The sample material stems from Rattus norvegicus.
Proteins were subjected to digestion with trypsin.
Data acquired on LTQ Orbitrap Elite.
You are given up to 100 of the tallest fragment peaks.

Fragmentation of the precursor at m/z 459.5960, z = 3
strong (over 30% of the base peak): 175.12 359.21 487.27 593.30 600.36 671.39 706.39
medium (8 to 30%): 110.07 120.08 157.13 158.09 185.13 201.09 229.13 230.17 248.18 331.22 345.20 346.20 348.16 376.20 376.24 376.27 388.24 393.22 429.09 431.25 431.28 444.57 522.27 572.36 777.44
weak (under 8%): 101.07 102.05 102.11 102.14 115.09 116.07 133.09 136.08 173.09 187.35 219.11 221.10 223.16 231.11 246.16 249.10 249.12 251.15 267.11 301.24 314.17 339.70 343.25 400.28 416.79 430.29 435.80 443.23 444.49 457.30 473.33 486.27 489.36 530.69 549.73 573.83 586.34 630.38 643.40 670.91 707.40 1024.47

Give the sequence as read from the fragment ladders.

Precursor record: m/z 459.5960 | charge 3+ | neutral mass 1375.766 Da.

y ions, from the C-terminus, starting at water plus a proton (19.018):
y1 175.12: +156.10 = R
y2 246.16: +71.04 = A
y3 393.22: +147.06 = F
y4 522.27: +129.05 = E
y5 593.30: +71.03 = A
y6 706.39: +113.09 = L/I
End of the y ladder to MH+: 670.38 = residues left unassigned

b ladder from the N-terminus, baseline proton = 1.007:
b1 359.21: +358.20 = E with the terminal +229.16
b2 487.27: +128.06 = Q
b3 600.36: +113.09 = L/I
b4 671.39: +71.03 = A

Answer: the peptide is (tmt)-EQLAIAEFAR, with calculated mass 1375.766 Da. Caveat: nothing in these steps tells L from I.

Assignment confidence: confident
Fragment annotation: 101.07 = imm Q | 102.05 = imm E | 120.08 = imm F | 157.13 = int LA-CO | 158.09 = y(1)-NH3 | 173.09 = int AE-CO | 175.12 = y(1) | 185.13 = int LA | 201.09 = int AE | 219.11 = int FA | 229.13 = y(2)-NH3 | 230.17 = intact tag | 246.16 = y(2) | 314.17 = int IAE | 331.22 = a(1) | 348.16 = int AEF | 359.21 = b(1) | 376.20 = y(3)-NH3 | 393.22 = y(3) | 487.27 = b(2) | 522.27 = y(4) | 572.36 = a(3) | 593.30 = y(5) | 600.36 = b(3) | 671.39 = b(4) | 706.39 = y(6)